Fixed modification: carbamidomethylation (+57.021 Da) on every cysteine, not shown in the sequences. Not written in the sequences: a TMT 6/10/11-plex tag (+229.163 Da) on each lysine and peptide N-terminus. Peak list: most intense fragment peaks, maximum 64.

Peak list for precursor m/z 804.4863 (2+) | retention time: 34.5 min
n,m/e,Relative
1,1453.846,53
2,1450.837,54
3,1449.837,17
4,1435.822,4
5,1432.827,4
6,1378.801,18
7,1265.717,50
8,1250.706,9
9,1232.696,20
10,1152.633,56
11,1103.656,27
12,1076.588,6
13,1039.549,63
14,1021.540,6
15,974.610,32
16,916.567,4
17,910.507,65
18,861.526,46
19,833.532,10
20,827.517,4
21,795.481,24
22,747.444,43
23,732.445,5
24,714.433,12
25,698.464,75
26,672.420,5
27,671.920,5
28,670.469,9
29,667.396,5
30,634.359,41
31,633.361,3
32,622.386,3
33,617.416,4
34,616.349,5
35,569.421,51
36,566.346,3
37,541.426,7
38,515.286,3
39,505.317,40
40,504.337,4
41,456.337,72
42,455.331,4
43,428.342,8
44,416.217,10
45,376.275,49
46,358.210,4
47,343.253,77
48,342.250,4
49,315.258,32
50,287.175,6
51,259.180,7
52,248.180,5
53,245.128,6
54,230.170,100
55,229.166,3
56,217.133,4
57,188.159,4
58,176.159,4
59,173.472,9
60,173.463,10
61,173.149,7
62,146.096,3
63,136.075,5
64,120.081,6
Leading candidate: LLLEYLEEK
Estimated probability: 99%
Precursor mass error: -0.4 ppm
Explained intensity: 76%
Bond coverage: 8 of 8
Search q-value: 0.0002
Order not shown by the fragments: none
Explained peaks: 136.075 is immonium Y, 230.170 is intact tag, 315.258 is a1, 343.253 is b1, 376.275 is y1, 428.342 is a2, 456.337 is b2, 505.317 is y2, 541.426 is a3, 569.421 is b3, 616.349 is y3-H2O, 633.361 is y8 2+, 634.359 is y3, 670.469 is a4, 698.464 is b4, 747.444 is y4, 795.481 is parent-H2O 2+, 833.532 is a5, 861.526 is b5, 910.507 is y5, 974.610 is b6, 1021.540 is y6-H2O, 1039.549 is y6, 1103.656 is b7, 1152.633 is y7, 1232.696 is b8, 1265.717 is y8

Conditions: Species sampled: Thermochaetoides thermophila. Recorded for this sample: strain: CGMCC 3.17990; material: mycelium; medium: CCM medium; time: 3 days growth; temperature: 30, 50 and 55 °C mixed in one TMT set; fraction: 3. Proteolytic enzyme: trypsin. Instrument = Q Exactive Plus; fragmentation = HCD.